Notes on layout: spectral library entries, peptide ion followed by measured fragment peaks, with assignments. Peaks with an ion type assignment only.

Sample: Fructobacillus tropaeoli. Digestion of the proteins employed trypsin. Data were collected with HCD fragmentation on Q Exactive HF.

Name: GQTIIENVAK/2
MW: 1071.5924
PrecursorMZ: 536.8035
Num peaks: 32
72.081 180 immonium V
74.061 453 immonium T
84.045 287 immonium E-18
84.081 162 immonium K-17
86.097 769 immonium L/I
87.055 75 immonium N
101.071 157 immonium Q
129.102 273 y1-18
130.086 109 y1-17
147.113 297 y1
158.092 90 a2
169.061 643 b2-17
186.087 999 b2
187.144 306 int TI-28
197.128 122 int TI-18
200.138 69 y2-18
214.117 54 int NV
215.140 172 int TI
218.149 260 y2
243.134 65 int IE
244.091 63 int EN
269.124 393 b3-18
270.108 163 b3-17
287.134 301 b3
317.218 107 y3
357.176 161 int IEN
382.207 97 b4-18
431.261 214 y4
456.242 113 int IENV
560.301 261 y5
673.388 456 y6
786.470 104 y7
Chance of being right: 0.99

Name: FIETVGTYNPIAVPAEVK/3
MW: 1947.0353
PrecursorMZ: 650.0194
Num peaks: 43
70.066 999 immonium P
72.081 248 immonium V
74.061 48 y1(2+)
84.045 35 immonium E-18
84.081 39 immonium K-17
86.097 643 immonium L/I
87.056 235 immonium N
102.055 58 immonium E
120.081 497 immonium F
129.102 75 y1-18
130.086 43 y1-17
136.076 465 immonium Y
147.113 97 y1
169.097 58 int PA
169.133 36 int VP-28
173.129 26 int TV-28
183.149 269 int PI-28
197.128 51 int VP
201.123 38 int TV
211.144 81 int PI
213.087 52 int ET-18
229.120 28 int EV
231.098 28 int ET
233.165 549 a2
246.181 120 y2
258.145 29 int TVG
261.159 214 b2
278.114 116 int YN
282.180 101 int PIA
298.140 170 int PAE
325.186 35 int NPI
357.214 30 y7(2+)
375.221 41 y3
381.250 66 int PIAV
390.202 55 b3
397.208 121 int VPAE
436.183 30 int GTYN
473.239 55 b4-18
491.249 49 b4
543.313 462 y5
572.310 36 b5-18
642.385 75 y6
713.420 209 y7
Chance of being right: 0.99